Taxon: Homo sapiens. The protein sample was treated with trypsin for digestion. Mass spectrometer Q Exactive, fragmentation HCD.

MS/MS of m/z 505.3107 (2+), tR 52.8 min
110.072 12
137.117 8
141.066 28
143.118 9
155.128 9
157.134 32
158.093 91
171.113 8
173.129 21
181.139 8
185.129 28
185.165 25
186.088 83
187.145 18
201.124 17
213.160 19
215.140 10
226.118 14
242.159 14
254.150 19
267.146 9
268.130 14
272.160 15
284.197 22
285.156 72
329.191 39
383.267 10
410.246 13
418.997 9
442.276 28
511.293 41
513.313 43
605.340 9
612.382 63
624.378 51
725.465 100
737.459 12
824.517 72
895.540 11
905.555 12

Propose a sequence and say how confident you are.
1) NAVIVALSSK(+8.01) - 0.99

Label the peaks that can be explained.
y1-H2O = 137.117; int. AV-CO = 143.118; y1 = 155.128; int. AL-CO = 157.134; a2 = 158.093; int. AV = 171.113; int. LS-CO = 173.129; int. AL = 185.129; int. VI-CO = 185.165; b2 = 186.088; int. LS = 201.124; int. VI = 213.160; y2 = 242.159; int. ALS-H2O = 254.150; b3-H2O = 267.146; b3-NH3 = 268.130; int. ALS = 272.160; int. AVI = 284.197; b3 = 285.156; y3 = 329.191; int. AVIV = 383.267; y4 = 442.276; y5 = 513.313; y6 = 612.382; y7 = 725.465

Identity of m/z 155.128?
The peak at m/z 155.128 is the ion y1, which here means the last residue (K), charge 1+.

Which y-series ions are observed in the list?
y1, y2, y3, y4, y5, y6 and y7.